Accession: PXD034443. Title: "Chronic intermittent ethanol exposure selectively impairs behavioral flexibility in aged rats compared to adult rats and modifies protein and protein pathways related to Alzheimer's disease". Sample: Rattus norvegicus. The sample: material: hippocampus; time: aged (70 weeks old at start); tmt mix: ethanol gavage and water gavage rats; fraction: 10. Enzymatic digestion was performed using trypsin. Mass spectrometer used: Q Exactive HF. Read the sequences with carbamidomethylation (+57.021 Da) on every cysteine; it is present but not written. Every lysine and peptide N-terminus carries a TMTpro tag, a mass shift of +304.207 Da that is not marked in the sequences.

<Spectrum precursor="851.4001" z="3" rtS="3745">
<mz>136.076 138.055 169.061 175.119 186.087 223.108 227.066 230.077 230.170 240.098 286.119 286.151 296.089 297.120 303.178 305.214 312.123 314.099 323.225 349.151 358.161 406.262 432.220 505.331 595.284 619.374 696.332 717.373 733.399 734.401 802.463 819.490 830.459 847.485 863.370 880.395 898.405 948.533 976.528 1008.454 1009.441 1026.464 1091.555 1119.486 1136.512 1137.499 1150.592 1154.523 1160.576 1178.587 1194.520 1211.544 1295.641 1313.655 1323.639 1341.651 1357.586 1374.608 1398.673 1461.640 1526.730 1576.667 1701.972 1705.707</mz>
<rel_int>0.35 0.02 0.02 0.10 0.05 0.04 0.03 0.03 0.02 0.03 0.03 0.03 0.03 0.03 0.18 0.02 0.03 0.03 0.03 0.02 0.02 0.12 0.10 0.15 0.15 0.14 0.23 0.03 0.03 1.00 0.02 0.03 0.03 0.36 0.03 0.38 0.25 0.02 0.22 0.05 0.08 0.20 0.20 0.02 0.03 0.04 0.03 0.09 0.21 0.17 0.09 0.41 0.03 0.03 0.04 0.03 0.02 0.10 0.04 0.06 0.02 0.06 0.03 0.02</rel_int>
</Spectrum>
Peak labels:
175.119,y1+ +R
303.178,y2+ +Q
432.220,y3+ +E
595.284,y4+ +Y
696.332,y5+ +T
898.405,y6+ +W[+15.9949]
1026.464,y7+ +Q
1154.523,y8+ +Q
1211.544,y9+ +G
1374.608,y10+ +Y
1461.640,y11+ +S
1576.667,y12+ +D
1705.707,y13+ +E
406.262,b1+ +T
505.331,b2+ +V
619.374,b3+ +N
734.401,b4+ +D
847.485,b5+ +L
976.528,b6+ +E
1091.555,b7+ +D
1178.587,b8+ +S
1341.651,b9+ +Y
1398.673,b10+ +G
1526.730,b11+ +Q
286.151,y2-NH3+
880.395,y6-H2O+
1008.454,y7-H2O+
1009.441,y7-NH3+
1136.512,y8-H2O+
1137.499,y8-NH3+
1194.520,y9-NH3+
1357.586,y10-NH3+
717.373,b4-NH3+
830.459,b5-NH3+
1160.576,b8-H2O+
1323.639,b9-H2O+
819.490,a5+
948.533,a6+
1150.592,a8+
1313.655,a9+
186.087,int(GQ)
230.077,int(ND)
349.151,int(YGQ)
358.161,int(DLE)
136.076,imm Y
305.214,tag ion
Peptide call: TVNDLEDSYGQQW[+15.9949]TYEQR (strong, 90%)
Modified residues: oxidation on W13; Molecular formula: C104[13C]7H163N27[15N]2O40; Mass error: -0.1 ppm; Share of listed intensity explained: 92%; Backbone bonds with an ion: 17 of 17; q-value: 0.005; Source protein: Sodium/potassium-transporting ATPase subunit alpha-3 (Atp1a3, P06687); Residues: 884-901; Species: Rattus norvegicus; Observed mass: 2551.178 Da